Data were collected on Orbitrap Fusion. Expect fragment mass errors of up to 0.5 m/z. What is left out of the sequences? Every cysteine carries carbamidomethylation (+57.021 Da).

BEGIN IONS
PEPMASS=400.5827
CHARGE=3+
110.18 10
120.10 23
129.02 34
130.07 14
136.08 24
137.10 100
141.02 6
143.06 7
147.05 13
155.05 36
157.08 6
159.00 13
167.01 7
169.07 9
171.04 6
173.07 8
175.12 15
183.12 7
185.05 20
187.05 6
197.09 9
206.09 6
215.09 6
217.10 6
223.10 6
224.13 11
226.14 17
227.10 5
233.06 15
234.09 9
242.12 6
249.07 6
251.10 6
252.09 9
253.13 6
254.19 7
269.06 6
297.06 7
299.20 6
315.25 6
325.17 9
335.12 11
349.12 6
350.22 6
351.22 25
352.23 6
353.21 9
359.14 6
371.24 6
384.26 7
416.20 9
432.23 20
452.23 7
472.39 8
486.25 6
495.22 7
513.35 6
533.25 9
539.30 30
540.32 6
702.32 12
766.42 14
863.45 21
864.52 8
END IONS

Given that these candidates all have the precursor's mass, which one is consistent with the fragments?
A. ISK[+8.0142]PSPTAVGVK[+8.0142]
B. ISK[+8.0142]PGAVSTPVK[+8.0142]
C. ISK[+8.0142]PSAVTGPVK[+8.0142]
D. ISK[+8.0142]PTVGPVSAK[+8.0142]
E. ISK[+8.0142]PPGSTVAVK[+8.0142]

Selected: B, ISK[+8.0142]PGAVSTPVK[+8.0142]. Matching the b and y ions to the spectrum gives 7 for A, 10 for B, 8 for C, 7 for D and 8 for E.

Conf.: 99%
Assignments:
mz,ion
155.05,y1
254.19,y2
351.22,y3
452.23,y4
539.30,y5
766.42,y8
863.45,y9
432.23,y9^2
169.07,b3^2
137.10,y1-H2O
183.12,b2-H2O
173.07,a2
416.20,b4-H2O or b9-H2O^2
352.23,y3+i
540.32,y5+i
864.52,y9+i